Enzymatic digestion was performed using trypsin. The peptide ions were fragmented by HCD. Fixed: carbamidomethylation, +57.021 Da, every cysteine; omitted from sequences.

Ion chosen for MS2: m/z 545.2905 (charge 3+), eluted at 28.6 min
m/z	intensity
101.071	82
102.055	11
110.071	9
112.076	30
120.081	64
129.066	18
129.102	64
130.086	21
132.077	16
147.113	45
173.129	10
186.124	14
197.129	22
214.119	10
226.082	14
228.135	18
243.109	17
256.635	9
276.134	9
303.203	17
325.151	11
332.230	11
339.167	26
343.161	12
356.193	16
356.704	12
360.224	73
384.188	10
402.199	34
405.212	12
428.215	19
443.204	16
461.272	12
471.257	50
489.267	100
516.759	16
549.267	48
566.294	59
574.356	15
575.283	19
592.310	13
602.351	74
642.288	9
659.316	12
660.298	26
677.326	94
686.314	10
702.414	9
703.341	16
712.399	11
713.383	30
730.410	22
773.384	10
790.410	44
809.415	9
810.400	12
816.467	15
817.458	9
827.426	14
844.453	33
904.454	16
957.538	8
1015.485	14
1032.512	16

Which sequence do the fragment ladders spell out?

The precursor's neutral mass is 1632.850 Da, given m/z 545.2905 and charge 3+.

The y ladder begins at 19.018 (water plus a proton) and is read from the C-terminus:
y1 147.113: +128.095 = K
y 303.203: +156.090 = perhaps R, or G + V (order unknown)
y 360.224: +57.021 = G
y 489.267: +129.043 = E
y 602.351: +113.084 = L/I
y 730.410: +128.059 = Q
y 844.453: +114.043 = N
y 957.538: +113.085 = L/I
From the final y ion to the whole peptide (MH+): 676.32 = a gap (residues unknown)

b ladder, read from the N-terminal end, beginning with a proton (1.007):
b2 186.124: +185.117 = perhaps G + K (order unknown)
b4 402.199: +216.075 = perhaps D + T, or E + S (order unknown)
b5 549.267: +147.068 = F
b6 677.326: +128.059 = Q
b7 790.410: +113.084 = L/I
b8 904.454: +114.044 = N
b9 1032.512: +128.058 = Q

So far the sequence reads <gap 185.117><gap 216.075>FQLNQLEG<gap 156.090>K, with masses in place of the unread parts. Read L as L or I.

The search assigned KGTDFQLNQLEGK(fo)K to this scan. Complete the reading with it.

Gap 185.117 -> KG (185.116)
Gap 216.075 -> TD (216.075)
Gap 156.090 -> K(fo) (156.090)
Total: 1632.847 Da calculated, 1632.850 Da from the precursor.

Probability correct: 90%
Annotated peaks:
ion	m/z
imm Q	101.07
imm E	102.06
imm F	120.08
y1-H2O	129.10
y1-NH3	130.09
y1	147.11
b2	186.12
GK(fo) internal	214.12
LN internal	228.14
NQ internal	243.11
FQ internal	276.13
y2	303.20
EGK(fo)-H2O internal	325.15
b6²⁺	339.17
EGK(fo) internal	343.16
QLN internal	356.19
y6-H2O²⁺	356.70
y3	360.22
b4-H2O	384.19
b4	402.20
QLEG internal	428.22
y4-H2O	471.26
y4	489.27
b9²⁺	516.76
b5	549.27
y5	602.35
b6-H2O	659.32
b6-NH3	660.30
b6	677.33
y6-H2O	712.40
y6-NH3	713.38
y6	730.41
b7-NH3	773.38
b7	790.41
y7-NH3	827.43
y7	844.45
b8	904.45
y8	957.54
b9-NH3	1015.49
b9	1032.51